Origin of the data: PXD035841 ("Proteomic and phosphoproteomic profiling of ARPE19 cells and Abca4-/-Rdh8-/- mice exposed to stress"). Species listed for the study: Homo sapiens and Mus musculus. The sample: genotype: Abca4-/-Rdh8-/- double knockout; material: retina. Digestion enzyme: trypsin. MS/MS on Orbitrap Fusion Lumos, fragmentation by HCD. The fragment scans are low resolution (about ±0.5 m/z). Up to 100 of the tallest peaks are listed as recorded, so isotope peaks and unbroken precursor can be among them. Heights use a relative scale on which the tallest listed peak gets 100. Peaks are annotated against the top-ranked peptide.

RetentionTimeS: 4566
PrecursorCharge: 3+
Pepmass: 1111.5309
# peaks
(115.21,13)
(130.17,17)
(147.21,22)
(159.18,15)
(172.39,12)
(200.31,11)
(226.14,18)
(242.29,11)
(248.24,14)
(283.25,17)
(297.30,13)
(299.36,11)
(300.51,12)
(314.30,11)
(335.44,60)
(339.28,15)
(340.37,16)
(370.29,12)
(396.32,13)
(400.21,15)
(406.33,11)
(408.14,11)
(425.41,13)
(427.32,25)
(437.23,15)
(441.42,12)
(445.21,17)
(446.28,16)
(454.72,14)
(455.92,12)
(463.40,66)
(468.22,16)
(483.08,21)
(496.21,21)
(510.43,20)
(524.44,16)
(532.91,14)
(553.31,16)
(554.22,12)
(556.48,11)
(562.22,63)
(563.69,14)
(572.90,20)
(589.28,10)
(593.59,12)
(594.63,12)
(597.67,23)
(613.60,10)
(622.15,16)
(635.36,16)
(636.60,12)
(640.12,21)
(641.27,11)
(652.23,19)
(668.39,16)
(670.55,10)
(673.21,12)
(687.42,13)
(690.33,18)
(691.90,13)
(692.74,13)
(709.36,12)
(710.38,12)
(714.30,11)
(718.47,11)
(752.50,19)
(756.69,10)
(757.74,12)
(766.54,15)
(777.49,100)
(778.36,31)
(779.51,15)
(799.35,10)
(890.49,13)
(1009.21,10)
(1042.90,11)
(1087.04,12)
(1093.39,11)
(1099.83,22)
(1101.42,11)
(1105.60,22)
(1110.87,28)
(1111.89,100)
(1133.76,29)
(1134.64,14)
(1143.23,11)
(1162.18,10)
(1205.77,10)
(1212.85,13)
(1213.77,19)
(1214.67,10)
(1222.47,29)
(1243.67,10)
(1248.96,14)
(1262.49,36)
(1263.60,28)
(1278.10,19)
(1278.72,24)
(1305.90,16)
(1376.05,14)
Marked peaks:
ion	m/z
y1	147.21
y2	248.24
y3	335.44
y4	463.40
y5	562.22
y6	690.33
y7	777.49
y8	890.49
y10	1133.76
y11	1262.49
b5	496.21
b6	553.31
b23^2	1222.47
b24^2	1278.72
y1-NH3	130.17
imm. W	159.18
y7 13C	778.36
y10 13C	1134.64
y11 13C	1263.60
Assignment: EASHAGSWYTASGPQLN(+0.98)AQLEGWLSQVQSTK, probability 40%; EASHAGSWYTASGPQ(+0.98)LNAQLEGWLSQVQSTK, probability 35%; EASHAGSWYTASGPQLNAQ(+0.98)LEGWLSQVQSTK, probability 10%; EASHAGSWYTASGPQLNAQLEGWLSQVQSTK at M+1, probability 10%
Measured neutral mass: 3331.571 Da